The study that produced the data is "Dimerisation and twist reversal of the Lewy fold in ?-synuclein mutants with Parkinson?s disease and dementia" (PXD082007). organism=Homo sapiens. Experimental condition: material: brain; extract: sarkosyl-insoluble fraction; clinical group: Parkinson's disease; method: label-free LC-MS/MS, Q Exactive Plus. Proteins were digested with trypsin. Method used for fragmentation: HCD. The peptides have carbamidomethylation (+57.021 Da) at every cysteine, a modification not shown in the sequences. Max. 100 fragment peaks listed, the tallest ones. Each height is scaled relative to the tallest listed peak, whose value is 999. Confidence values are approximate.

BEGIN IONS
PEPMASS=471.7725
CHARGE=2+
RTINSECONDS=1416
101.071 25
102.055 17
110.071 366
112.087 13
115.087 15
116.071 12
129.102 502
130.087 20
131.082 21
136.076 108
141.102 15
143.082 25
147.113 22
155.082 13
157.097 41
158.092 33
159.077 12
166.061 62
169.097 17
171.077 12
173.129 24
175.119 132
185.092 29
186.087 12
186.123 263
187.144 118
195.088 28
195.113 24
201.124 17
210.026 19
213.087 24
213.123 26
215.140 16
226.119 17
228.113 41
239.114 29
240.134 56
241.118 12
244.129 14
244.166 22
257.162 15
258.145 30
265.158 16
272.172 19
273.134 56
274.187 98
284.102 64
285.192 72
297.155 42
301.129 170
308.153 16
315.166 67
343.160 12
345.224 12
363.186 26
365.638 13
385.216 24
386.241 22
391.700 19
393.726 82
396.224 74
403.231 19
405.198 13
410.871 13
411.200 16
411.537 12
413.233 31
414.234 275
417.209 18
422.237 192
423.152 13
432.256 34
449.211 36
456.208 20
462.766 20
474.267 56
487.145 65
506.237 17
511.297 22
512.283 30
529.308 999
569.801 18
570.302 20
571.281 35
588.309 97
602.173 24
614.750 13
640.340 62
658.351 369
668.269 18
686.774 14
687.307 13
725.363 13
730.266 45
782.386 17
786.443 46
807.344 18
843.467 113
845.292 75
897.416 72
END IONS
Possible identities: {"VGKEPSGLR": "99%"}
Bond coverage: 7 of 8; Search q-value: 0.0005; Neutral mass: 941.530 Da; Cleavage: one end was not made by the enzyme
Interpreted peaks:
- y_1, 175.119
- y_3, 345.224
- y_4, 432.256
- y_5, 529.308
- y_5^2+, 265.158
- y_6, 658.351
- y_7, 786.443
- y_7^2+, 393.726
- y_8, 843.467
- y_8^2+, 422.237
- b_2, 157.097
- b_3, 285.192
- b_4, 414.234
- y_1-17, 158.092
- y_5-17, 512.283
- y_6-18, 640.340
- y_7-17^2+, 385.216
- y_8-18^2+, 413.233
- b_4-18, 396.224
- a_2, 129.102
- a_4, 386.241
- prec-18^2+, 462.766
- internal PS, 185.092
- internal GK, 186.123
- internal KE-18, 240.134
- internal KE, 258.145
- internal GKE-18, 297.155
- internal GKE, 315.166
- Imm-E, 102.055
- Imm-R-17, 112.087